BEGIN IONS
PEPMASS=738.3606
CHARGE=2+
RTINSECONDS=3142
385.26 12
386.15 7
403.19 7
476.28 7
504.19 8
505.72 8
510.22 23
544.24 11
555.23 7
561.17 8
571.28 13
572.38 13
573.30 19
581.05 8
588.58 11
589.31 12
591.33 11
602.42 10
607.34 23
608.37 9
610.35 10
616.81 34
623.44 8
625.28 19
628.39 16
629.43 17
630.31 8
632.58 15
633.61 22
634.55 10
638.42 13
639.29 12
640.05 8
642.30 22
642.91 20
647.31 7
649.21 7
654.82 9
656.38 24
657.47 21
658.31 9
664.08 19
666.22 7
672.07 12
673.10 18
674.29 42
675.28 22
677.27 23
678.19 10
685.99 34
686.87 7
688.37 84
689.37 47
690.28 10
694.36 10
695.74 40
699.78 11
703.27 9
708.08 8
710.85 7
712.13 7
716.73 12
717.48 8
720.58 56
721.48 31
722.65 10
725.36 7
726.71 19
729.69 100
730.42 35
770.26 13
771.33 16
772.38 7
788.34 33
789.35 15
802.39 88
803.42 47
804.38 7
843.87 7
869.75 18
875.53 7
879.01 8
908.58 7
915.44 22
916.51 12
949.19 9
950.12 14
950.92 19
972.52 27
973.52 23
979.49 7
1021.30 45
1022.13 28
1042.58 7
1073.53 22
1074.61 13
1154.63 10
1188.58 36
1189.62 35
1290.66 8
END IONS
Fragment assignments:
591.33,y5+
688.37,y6+
802.39,y7+
915.44,y8+
972.52,y9+
1073.53,y10+
1188.58,y11+
403.19,b3+
504.19,b4+
561.17,b5+
674.29,b6+
788.34,b7+
1154.63,b10+
685.99,b12++
573.30,y5-H2O+
656.38,b6-H2O+
770.26,b7-H2O+
771.33,b7-NH3+
476.28,a4+
729.69,p-H2O++
675.28,b6+ isotope
689.37,y6+ isotope
772.38,b7-NH3+ isotope
789.35,b7+ isotope
803.42,y7+ isotope
916.51,y8+ isotope
1074.61,y10+ isotope
ID: WTDTGINPRIESS (0.99)
Modified residues: none
Explained intensity: 42%
Organism: Homo sapiens
Specificity: one end was not made by the enzyme
Residues whose order the peaks leave open: W1-T2, R9-I10, E11-S12

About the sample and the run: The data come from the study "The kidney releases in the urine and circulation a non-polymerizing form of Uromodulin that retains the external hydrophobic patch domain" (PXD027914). The origin of the sample is Homo sapiens. The sample: method: Orbitrap Fusion Lumos, chymotrypsin digest, CID. Proteolysis was carried out with chymotrypsin. The peptide ions were fragmented by CID. MS2 resolution: low (0.5 m/z tolerance).